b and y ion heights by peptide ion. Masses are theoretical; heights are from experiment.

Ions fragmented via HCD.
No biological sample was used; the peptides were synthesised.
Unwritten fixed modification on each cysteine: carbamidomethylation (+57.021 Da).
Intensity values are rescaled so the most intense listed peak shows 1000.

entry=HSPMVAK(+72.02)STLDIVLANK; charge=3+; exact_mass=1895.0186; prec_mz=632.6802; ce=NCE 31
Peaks
[131.081,88] y2²⁺; [147.113,1000] y1
[225.098,542] b2; [261.156,308] y2
[312.152,392] b6²⁺; [329.218,79] y6²⁺
[332.193,184] y3; [412.210,303] b7²⁺
[445.277,648] y4; [453.191,196] b4
[506.250,7] b9²⁺; [544.345,488] y5
[552.260,412] b5; [620.306,108] b11²⁺
[623.297,913] b6; [657.429,201] y6
[726.382,39] b13²⁺; [772.456,665] y7
[818.442,118] b15²⁺; [823.413,405] b7
[875.464,45] b16²⁺; [885.540,442] y8
[910.445,52] b8; [986.588,102] y9
[1011.493,331] b9; [1073.620,229] y10
[1273.736,56] y11; [1451.756,34] b13

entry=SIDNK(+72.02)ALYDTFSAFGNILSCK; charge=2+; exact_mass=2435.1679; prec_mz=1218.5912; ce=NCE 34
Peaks
[147.113,150] y1; [201.123,270] b2
[316.150,187] b3; [430.193,1000] b4
[597.288,125] b10²⁺; [630.309,618] b5
[701.346,199] b6; [791.408,186] y7
[814.430,130] b7

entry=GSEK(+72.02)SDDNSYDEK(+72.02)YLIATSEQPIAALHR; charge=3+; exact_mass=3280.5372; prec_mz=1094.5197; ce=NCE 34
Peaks
[145.061,41] b2; [175.119,427] y1
[312.178,161] y2; [425.262,97] y3
[474.219,75] b4; [496.299,138] y4
[561.307,66] y10²⁺; [567.336,271] y5
[680.420,85] y6; [760.433,94] y14²⁺
[777.473,1000] y7; [791.305,51] b7
[905.532,316] y8; [1034.574,200] y9
[1121.606,411] y10; [1222.654,541] y11
[1293.691,820] y12; [1406.775,230] y13
[1519.859,185] y14; [1682.922,82] y15

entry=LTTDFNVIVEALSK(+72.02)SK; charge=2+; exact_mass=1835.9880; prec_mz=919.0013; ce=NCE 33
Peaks
[147.113,321] y1; [215.139,202] b2
[234.145,115] y2; [431.214,157] b4
[434.261,217] y3; [521.293,453] y4
[578.282,42] b5; [634.377,252] y5
[692.325,38] b6; [705.414,339] y6
[791.393,111] b7; [834.457,396] y7
[933.525,731] y8; [1046.609,1000] y9
[1145.678,289] y10; [1259.721,345] y11
[1406.789,135] y12; [1521.816,100] y13
[1622.864,67] y14

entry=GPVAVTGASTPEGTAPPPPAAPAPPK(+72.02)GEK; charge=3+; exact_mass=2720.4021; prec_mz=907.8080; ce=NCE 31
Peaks
[147.113,30] y1; [155.081,57] b2
[254.150,35] b3; [325.187,31] b4
[333.177,60] y3; [424.255,50] b5
[525.303,43] b6; [567.811,50] y11²⁺
[582.325,19] b7; [616.338,443] y12²⁺
[630.346,17] y5; [664.864,327] y13²⁺
[713.390,1000] y14²⁺; [727.398,178] y6
[841.441,44] b10; [895.488,246] y8
[938.494,12] b11; [940.991,18] y19²⁺
[966.525,9] y9; [1037.563,28] y10
[1067.537,18] b12; [1124.558,9] b13
[1134.615,135] y11; [1225.606,38] b14
[1231.668,196] y12; [1296.643,79] b15
[1328.721,71] y13; [1425.774,57] y14

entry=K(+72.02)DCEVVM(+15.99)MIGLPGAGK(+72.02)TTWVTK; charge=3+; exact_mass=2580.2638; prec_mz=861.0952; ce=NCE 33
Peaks
[147.113,162] y1; [248.160,197] y2
[316.150,79] b2; [347.229,77] y3
[533.308,96] y4; [609.330,683] y11²⁺
[634.356,74] y5; [665.872,31] y12²⁺
[735.404,124] y6; [935.520,34] y7
[992.541,207] y8; [1053.552,38] y19²⁺
[1063.578,68] y9; [1120.600,185] y10
[1217.652,1000] y11; [1387.758,128] y13

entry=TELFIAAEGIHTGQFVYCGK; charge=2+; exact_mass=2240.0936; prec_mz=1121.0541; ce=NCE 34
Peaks
[147.113,594] y1; [231.098,988] b2
[344.182,1000] b3; [364.165,480] y3
[491.250,256] b4; [527.228,359] y4
[1059.493,293] y9; [1196.552,369] y10
[1366.657,302] y12; [1495.700,256] y13
[1637.774,589] y15

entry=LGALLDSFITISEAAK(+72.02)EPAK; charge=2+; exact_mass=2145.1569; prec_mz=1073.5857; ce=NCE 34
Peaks
[147.113,276] y1; [171.113,299] b2
[218.150,191] y2; [242.150,1000] b3
[315.203,527] y3; [355.234,211] b4
[444.245,252] y4; [583.345,74] b6
[644.361,210] y5; [715.398,163] y6
[786.436,167] y7; [1000.533,149] b19²⁺
[1002.510,479] y9; [1115.594,286] y10
[1216.642,513] y11; [1476.794,90] y13
[1563.826,202] y14; [1678.853,156] y15

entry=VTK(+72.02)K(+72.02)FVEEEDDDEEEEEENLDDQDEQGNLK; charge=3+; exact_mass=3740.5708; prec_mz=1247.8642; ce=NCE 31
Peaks
[147.113,597] y1; [201.123,54] b2
[260.197,525] y2; [374.240,292] y3
[401.239,516] b3; [431.261,1000] y4
[559.320,297] y5; [581.255,12] y10²⁺
[601.356,501] b4; [675.327,46] b10²⁺
[688.362,403] y6; [732.841,62] b11²⁺
[748.424,955] b5; [759.339,130] y13²⁺
[803.389,629] y7; [823.861,31] y14²⁺
[847.492,362] b6; [888.382,22] y15²⁺
[931.448,269] y8; [952.903,65] y16²⁺
[976.535,359] b7; [1046.475,575] y9
[1105.578,117] b8; [1161.502,900] y10
[1234.620,97] b9; [1274.586,459] y11
[1388.629,443] y12; [1517.671,30] y13
[1708.744,22] b13; [1837.786,26] b14

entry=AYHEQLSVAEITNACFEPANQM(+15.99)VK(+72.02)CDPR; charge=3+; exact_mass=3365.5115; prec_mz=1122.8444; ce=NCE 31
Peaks
[175.119,103] y1; [235.108,51] b2
[272.172,1000] y2; [372.167,35] b3
[387.199,29] y3; [501.209,86] b4
[564.770,53] b10²⁺; [621.312,39] b11²⁺
[728.857,3] b13²⁺; [742.352,92] b6
[764.376,88] b14²⁺; [829.384,18] b7
[840.379,28] y13²⁺; [844.391,24] b15²⁺
[846.414,16] y6; [917.925,21] b16²⁺
[928.452,94] b8; [999.489,69] b9
[1128.532,139] b10; [1241.616,91] b11
[1342.664,37] b12; [1456.707,18] b13
[1527.744,61] b14; [1596.707,7] b27²⁺